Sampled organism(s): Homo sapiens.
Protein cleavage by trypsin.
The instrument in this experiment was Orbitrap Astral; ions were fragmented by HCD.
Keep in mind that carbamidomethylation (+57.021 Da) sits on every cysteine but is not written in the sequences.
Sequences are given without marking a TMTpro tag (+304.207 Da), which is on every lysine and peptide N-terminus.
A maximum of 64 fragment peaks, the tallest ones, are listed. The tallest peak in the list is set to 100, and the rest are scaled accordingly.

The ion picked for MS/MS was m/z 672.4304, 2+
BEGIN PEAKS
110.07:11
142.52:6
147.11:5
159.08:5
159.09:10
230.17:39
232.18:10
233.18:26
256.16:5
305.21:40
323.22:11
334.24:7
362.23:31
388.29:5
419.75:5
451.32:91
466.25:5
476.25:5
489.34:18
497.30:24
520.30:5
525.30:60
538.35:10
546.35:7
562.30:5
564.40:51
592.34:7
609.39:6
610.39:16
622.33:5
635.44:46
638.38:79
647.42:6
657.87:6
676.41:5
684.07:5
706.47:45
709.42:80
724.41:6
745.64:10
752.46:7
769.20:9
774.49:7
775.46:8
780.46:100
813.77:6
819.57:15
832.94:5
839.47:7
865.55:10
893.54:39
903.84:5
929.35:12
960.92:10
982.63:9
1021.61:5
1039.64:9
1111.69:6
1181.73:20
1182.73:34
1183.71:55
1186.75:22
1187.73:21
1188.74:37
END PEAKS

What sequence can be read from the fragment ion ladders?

A neutral mass of 1342.846 Da follows from the precursor at m/z 672.4304 with charge 2+.

With water plus a proton (19.018) as the starting point, the y ladder from the C-terminus reads:
y1 451.32: +432.30 = K(+304.21)
y2 564.40: +113.08 = L/I
y3 635.44: +71.04 = A
y4 706.47: +71.03 = A
y5 819.57: +113.10 = L/I
y6 982.63: +163.06 = Y
Delta mass, final y ion to intact peptide (MH+): 361.22 = G with the terminal +304.21

b fragments, read from the N-terminus, starting with one proton (1.007):
b1 362.23: +361.22 = G with the terminal +304.21
b2 525.30: +163.07 = Y
b3 638.38: +113.08 = L/I
b4 709.42: +71.04 = A
b5 780.46: +71.04 = A
b6 893.54: +113.08 = L/I
From the final b ion to the full peptide (MH+, water subtracted): 432.30 = K(+304.21)

The spectrum matches GYLAAIK, whose calculated mass is 1342.847 Da. The steps do not tell L from I, so the letters chosen there are not shown by the ladders.

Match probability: 99%
Peak annotations: 451.32 y_1 +K, 564.40 y_2 +I, 635.44 y_3 +A, 706.47 y_4 +A, 819.57 y_5 +L, 982.63 y_6 +Y, 362.23 b_1 +G, 525.30 b_2 +Y, 638.38 b_3 +L, 709.42 b_4 +A, 780.46 b_5 +A, 893.54 b_6 +I, 334.24 a_1, 497.30 a_2, 610.39 a_3, 752.46 a_5, 256.16 int. LAA, 305.21 tag ion